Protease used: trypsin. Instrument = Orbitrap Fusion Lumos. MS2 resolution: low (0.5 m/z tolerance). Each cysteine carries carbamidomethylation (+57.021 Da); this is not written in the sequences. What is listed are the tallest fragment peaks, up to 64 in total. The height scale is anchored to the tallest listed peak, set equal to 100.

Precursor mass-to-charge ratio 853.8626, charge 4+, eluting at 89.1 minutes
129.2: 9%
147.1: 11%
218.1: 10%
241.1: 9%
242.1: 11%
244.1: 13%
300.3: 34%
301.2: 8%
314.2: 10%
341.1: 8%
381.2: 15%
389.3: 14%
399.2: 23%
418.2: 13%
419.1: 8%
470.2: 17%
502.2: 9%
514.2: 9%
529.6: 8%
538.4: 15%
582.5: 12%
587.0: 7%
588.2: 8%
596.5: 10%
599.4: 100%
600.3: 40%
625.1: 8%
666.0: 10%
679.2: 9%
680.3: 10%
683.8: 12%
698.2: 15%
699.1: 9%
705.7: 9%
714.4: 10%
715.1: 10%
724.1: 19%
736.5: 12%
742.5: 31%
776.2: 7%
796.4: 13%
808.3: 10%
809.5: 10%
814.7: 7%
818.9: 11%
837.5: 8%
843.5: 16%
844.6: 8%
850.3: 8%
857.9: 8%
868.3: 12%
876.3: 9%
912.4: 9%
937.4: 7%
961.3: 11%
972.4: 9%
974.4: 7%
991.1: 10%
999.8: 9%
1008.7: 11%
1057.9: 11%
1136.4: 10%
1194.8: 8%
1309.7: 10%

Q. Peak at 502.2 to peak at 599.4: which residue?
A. The step is 97.2; proline (P) has residue mass 97.1 and matches it.

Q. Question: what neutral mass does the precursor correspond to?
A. 3411.421 Da, obtained as 4 × (m/z − 1.00728).

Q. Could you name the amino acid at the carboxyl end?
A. Residue: arginine (R).

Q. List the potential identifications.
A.
#1 AIRS[Phospho]GNEEES[Phospho]GNEQVNHNDEAEEDPLLTR | 99%

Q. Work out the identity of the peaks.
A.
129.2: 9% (?)
147.1: 11% (?)
218.1: 10% (?)
241.1: 9% (?)
242.1: 11% (?)
244.1: 13% (?)
300.3: 34% (y5²⁺)
301.2: 8% (?)
314.2: 10% (?)
341.1: 8% (b3)
381.2: 15% (?)
389.3: 14% (y3)
399.2: 23% (?)
418.2: 13% (?)
419.1: 8% (?)
470.2: 17% (?)
502.2: 9% (y4)
514.2: 9% (?)
529.6: 8% (?)
538.4: 15% (?)
582.5: 12% (y5-NH3)
587.0: 7% (y10²⁺)
588.2: 8% (?)
596.5: 10% (?)
599.4: 100% (y5)
600.3: 40% (y5 13C)
625.1: 8% (?)
666.0: 10% (?)
679.2: 9% (b6)
680.3: 10% (?)
683.8: 12% (?)
698.2: 15% (?)
699.1: 9% (?)
705.7: 9% (?)
714.4: 10% (y6)
715.1: 10% (?)
724.1: 19% (?)
736.5: 12% (?)
742.5: 31% (?)
776.2: 7% (?)
796.4: 13% (?)
808.3: 10% (b7)
809.5: 10% (?)
814.7: 7% (?)
818.9: 11% (?)
837.5: 8% (?)
843.5: 16% (y7)
844.6: 8% (y7 13C)
850.3: 8% (?)
857.9: 8% (?)
868.3: 12% (?)
876.3: 9% (y15²⁺)
912.4: 9% (y23³⁺)
937.4: 7% (b8)
961.3: 11% (?)
972.4: 9% (y8)
974.4: 7% (?)
991.1: 10% (?)
999.8: 9% (?)
1008.7: 11% (?)
1057.9: 11% (?)
1136.4: 10% (b20-H3PO4²⁺)
1194.8: 8% (?)
1309.7: 10% (?)

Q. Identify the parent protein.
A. Palmitoyltransferase AKR1 (AKR1, P39010), residues 48 to 76.

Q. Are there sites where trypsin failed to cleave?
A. 1 missed: after R3.

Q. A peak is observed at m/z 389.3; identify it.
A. The ion observed at m/z 389.3 is y3. It represents the last 3 residues (LTR), charge 1+.

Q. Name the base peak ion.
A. The ion observed at m/z 599.4 is y5. It represents the last 5 residues (PLLTR), charge 1+.